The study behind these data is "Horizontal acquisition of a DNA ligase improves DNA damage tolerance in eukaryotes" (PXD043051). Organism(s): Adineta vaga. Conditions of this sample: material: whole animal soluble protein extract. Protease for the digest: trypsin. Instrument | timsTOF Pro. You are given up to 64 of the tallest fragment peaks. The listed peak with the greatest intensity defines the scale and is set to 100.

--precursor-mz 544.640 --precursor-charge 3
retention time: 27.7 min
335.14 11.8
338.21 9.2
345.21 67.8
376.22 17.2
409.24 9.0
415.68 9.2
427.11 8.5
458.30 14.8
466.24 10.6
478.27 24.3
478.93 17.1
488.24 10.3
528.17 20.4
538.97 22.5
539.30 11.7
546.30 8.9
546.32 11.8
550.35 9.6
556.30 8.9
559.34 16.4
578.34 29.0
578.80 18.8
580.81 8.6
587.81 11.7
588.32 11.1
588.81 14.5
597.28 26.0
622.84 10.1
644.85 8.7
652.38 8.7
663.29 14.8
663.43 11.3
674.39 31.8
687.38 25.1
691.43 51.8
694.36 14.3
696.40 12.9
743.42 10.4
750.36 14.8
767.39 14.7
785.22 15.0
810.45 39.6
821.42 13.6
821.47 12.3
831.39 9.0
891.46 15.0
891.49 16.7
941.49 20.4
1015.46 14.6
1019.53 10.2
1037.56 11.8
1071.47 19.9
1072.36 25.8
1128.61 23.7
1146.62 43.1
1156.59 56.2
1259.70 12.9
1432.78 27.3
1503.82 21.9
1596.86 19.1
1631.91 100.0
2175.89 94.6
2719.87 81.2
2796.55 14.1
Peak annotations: y_3 +PTK 345.21; y_4 +I 458.30; y_6 +TH 696.40; y_7 +N 810.45; y_8 +M 941.49; y_10++ +GL 556.30; y_13 +HAL 1432.78; y_14 +A 1503.82; b_6 578.34; b_7 +L 691.43; b_10 +MNT 1037.56; b_11++ +H 587.81; b_7-NH3 674.39; b_11-H2O++ 578.80; a_6 550.35; a_7 663.43; precursor-NH3+++ 538.97; precursor 1631.91; internal NTHI 466.24
Assignment: KAHALGLMNTHIPTK
Probability correct: 99%
Modified residues: none | Formula: C72H122N22O19S | Theoretical neutral mass: 1630.8977 Da | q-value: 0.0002 | Neutral mass: 1630.898 Da | Order not shown by the fragments: H3-L5, P13-K15